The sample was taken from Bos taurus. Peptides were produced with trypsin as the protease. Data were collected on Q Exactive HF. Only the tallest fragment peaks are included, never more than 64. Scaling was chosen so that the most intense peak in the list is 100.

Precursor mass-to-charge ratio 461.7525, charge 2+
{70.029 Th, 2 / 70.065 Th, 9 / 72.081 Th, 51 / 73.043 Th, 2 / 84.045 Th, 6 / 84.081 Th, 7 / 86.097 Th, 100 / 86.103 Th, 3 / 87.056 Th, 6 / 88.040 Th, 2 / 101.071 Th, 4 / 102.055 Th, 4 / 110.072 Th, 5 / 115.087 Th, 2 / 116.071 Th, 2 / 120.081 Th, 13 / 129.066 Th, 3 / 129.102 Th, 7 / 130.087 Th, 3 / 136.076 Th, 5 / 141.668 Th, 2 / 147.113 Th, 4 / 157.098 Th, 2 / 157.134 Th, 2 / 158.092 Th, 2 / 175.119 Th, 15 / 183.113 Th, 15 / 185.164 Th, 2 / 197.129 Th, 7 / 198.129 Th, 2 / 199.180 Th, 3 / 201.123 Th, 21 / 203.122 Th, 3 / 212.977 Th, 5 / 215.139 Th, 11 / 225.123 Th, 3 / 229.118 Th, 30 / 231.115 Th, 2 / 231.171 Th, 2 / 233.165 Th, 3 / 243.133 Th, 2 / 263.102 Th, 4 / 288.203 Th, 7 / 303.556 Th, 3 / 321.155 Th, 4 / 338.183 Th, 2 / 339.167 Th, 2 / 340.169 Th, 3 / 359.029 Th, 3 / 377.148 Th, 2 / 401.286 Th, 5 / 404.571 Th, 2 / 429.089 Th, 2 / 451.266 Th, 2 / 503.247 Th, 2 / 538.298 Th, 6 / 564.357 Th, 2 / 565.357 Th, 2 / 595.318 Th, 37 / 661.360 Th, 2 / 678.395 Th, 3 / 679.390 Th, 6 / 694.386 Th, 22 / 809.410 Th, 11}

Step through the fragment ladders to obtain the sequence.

Precursor record: m/z 461.7525 | charge 2+ | neutral mass 921.490 Da.

The y-ion series, read from the C-terminus, with a start of 19.018 (water plus a proton):
y1 175.119: +156.101 = R
y2 338.183: +163.064 = Y
y3 451.266: +113.083 = L/I
y4 538.298: +87.032 = S
y5 595.318: +57.020 = G
y6 694.386: +99.068 = V
y7 809.410: +115.024 = D
End of the y ladder to MH+: 113.09 = L/I

Sequence matched: LDVGSIYR (theoretical mass 921.492 Da). Caveat: nothing in these steps tells L from I.

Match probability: 0.99
Peak assignments:
- y1, 175.12
- y2, 338.18
- y3, 451.27
- y4, 538.30
- y5, 595.32
- y6, 694.39
- y7, 809.41
- b2, 229.12
- y1-NH3, 158.09
- y2-NH3, 321.16
- a2, 201.12
- internal VG-CO, 129.10
- internal VG, 157.10
- immonium V, 72.08
- immonium L/I, 86.10
- immonium D, 88.04
- immonium Y, 136.08